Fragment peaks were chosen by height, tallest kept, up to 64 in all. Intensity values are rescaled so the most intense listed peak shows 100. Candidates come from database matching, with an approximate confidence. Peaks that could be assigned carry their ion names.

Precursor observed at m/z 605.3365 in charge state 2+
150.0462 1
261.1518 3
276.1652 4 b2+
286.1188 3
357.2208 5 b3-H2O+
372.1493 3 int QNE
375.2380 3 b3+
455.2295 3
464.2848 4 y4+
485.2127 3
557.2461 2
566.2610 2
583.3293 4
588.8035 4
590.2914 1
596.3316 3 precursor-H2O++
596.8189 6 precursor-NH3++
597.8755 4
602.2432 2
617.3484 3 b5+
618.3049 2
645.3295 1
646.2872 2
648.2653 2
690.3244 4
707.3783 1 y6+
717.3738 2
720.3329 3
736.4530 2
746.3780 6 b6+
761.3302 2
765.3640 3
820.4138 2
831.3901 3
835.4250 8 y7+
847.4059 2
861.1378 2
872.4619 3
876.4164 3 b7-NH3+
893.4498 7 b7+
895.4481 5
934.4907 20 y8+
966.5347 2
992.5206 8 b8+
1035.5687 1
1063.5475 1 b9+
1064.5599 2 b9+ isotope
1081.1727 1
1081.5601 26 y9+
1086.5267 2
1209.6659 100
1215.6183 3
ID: KFVQNEFVAK
Estimated confidence: firm
Chemical formula: C57H88N14O15 | Calculated mass: 1208.6554 Da | Intensity explained: 38% | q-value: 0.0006 | Species: Flavobacterium johnsoniae | Observed mass: 1208.658 Da | Specificity: one end was not made by the enzyme

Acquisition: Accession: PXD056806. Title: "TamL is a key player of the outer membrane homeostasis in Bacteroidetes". Sample origin: Flavobacterium johnsoniae. Enzymatic digestion was performed using trypsin. The spectra were recorded on timsTOF Pro.